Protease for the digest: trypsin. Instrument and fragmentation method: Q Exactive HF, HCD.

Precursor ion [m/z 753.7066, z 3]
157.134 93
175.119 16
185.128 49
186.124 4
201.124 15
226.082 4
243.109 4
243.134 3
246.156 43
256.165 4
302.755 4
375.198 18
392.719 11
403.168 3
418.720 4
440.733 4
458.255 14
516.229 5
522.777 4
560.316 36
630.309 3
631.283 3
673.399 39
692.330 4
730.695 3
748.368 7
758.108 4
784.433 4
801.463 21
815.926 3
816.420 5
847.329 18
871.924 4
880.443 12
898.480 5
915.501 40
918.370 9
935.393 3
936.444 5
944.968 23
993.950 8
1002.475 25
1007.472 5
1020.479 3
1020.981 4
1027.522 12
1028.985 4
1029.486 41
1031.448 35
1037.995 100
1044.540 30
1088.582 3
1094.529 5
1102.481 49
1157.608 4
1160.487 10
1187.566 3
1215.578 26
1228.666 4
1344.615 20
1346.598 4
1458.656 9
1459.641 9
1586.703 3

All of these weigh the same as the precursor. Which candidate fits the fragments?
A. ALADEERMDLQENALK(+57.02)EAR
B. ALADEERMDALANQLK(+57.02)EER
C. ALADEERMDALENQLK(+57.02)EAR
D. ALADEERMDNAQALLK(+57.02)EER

C = ALADEERMDALENQLK(+57.02)EAR. Matched ions (b and y): 18 for A, 17 for B, 28 for C and 12 for D.

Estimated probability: 0.90
Assigned peaks: a2 157.134, y1 175.119, b2 185.128, internal NQ 243.109, internal LE 243.134, y2 246.156, b3 256.165, y3 375.198, y6-NH3++ 392.719, y7++ 458.255, b9++ 516.229, y8++ 522.777, y4 560.316, y5 673.399, y17+++ 692.330, y6-NH3 784.433, y6 801.463, y13++ 815.926, y14-NH3++ 871.924, y14++ 880.443, y7-NH3 898.480, y7 915.501, y15-NH3++ 936.444, y15++ 944.968, y16-NH3++ 993.950, y16++ 1002.475, b17++ 1007.472, y8-NH3 1027.522, y17-H2O++ 1028.985, y17-NH3++ 1029.486, b9 1031.448, y17++ 1037.995, y8 1044.540, y18++ 1094.529, b10 1102.481, y9 1157.608, a11 1187.566, b11 1215.578, y10 1228.666, b12 1344.615, b13 1458.656, b14 1586.703